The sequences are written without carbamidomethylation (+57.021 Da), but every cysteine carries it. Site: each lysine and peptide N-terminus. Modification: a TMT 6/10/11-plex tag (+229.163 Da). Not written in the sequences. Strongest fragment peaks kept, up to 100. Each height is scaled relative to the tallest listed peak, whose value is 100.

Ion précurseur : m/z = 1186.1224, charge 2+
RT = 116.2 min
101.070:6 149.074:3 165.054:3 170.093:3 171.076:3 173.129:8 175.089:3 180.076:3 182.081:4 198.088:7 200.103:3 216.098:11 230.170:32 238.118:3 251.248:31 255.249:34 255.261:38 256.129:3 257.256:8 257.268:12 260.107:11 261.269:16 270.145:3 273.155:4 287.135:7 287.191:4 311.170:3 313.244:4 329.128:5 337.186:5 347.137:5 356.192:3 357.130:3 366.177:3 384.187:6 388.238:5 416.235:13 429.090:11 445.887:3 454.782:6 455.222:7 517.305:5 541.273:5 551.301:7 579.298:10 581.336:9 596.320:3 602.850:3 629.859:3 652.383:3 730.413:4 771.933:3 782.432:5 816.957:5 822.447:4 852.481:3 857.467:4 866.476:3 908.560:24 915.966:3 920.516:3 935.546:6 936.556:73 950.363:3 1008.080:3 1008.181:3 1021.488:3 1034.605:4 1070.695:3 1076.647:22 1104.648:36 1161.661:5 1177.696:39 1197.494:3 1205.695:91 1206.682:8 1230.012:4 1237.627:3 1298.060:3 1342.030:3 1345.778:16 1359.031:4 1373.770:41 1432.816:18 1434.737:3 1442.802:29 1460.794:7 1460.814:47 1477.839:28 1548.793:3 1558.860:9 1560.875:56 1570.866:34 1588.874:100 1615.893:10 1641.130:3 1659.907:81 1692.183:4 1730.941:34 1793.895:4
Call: GEYKPATPASQAAMQSLY, 99%
Calculated mass: 2370.2295 Da
Precursor mass error: +0.3 ppm
Matched intensity: 68%
Neutral mass: 2370.230 Da
Specificity: one end was not made by the enzyme
Matched peaks:
182.081  y1+
287.191  b1+
416.235  b2+
579.298  b3+
936.556  b4+
1104.648  b6+
1205.695  b7+
1373.770  b9+
1460.814  b10+
1588.874  b11+
1659.907  b12+
1730.941  b13+
1442.802  b10-H2O+
1570.866  b11-H2O+
857.467  b13-NH3++
388.238  a2+
551.301  a3+
908.560  a4+
1076.647  a6+
1177.696  a7+
1432.816  a10+
1560.875  a11+
198.088  internal SQ-H2O
200.103  internal QA
216.098  internal SQ
238.118  internal PAS-H2O
256.129  internal PAS
260.107  internal MQ
270.145  internal PAT
287.135  internal ASQ
329.128  internal MQS-H2O
347.137  internal MQS
384.187  internal PASQ
455.222  internal PASQA
101.070  immonium Q
230.170  whole tag

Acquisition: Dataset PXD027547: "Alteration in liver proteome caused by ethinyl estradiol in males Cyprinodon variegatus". Sample organism: Cyprinodon variegatus. Recorded for this sample: run type: fraction series; material: liver; sex: male; TMT mix: 5 ethinyl estradiol 100 ng/L pools and 5 solvent control (DMSO) pools; time: 7 days exposure. Proteolysis was carried out with trypsin. For these measurements the instrument was LTQ Orbitrap Elite.